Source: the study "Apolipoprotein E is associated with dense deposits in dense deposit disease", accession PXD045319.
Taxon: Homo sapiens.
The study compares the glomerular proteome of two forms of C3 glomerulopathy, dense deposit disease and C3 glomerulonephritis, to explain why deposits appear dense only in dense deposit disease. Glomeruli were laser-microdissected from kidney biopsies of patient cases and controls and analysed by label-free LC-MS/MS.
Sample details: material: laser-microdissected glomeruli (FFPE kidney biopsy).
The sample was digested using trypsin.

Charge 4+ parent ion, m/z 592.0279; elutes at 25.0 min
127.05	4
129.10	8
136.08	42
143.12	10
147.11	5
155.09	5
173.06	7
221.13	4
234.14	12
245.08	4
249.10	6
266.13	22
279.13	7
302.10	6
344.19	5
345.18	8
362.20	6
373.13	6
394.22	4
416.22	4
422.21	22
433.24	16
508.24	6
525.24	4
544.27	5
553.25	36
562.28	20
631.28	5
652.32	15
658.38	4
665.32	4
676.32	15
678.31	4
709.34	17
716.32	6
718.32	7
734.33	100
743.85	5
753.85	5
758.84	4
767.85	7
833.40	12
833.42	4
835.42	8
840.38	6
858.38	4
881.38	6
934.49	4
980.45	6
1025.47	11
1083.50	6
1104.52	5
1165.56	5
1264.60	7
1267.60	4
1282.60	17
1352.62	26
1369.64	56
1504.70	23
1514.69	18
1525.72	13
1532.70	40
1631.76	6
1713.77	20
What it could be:
- HQGVMVGMGQK(me)DSYVGDEAQSK (moderate)
- HQGVMVGMGQKD(me)SYVGDEAQSK (very low)
Too few site-determining ions to place the modification firmly.
Explained peaks (top candidate): 147.11 is y1, 234.14 is y2, 362.20 is y3, 433.24 is y4, 562.28 is y5, 734.33 is y7, 833.40 is y8, 1083.50 is y10, 1525.72 is y14, 1713.77 is y16, 266.13 is b2, 422.21 is b4, 553.25 is b5, 652.32 is b6, 709.34 is b7, 840.38 is b8, 1025.47 is b10, 1282.60 is b12, 1369.64 is b13, 1532.70 is b14, 1631.76 is b15, 129.10 is y1-H2O, 344.19 is y3-H2O, 345.18 is y3-NH3, 544.27 is y5-H2O, 716.32 is y7-H2O, 249.10 is b2-NH3, 1264.60 is b12-H2O, 1352.62 is b13-NH3, 676.32 is b13-H2O++, 1514.69 is b14-H2O, 394.22 is a4, 1504.70 is a14, 173.06 is internal GD, 245.08 is internal DE, 302.10 is internal GDE, 373.13 is internal GDEA, 508.24 is internal K(me)DSY, 136.08 is imm Y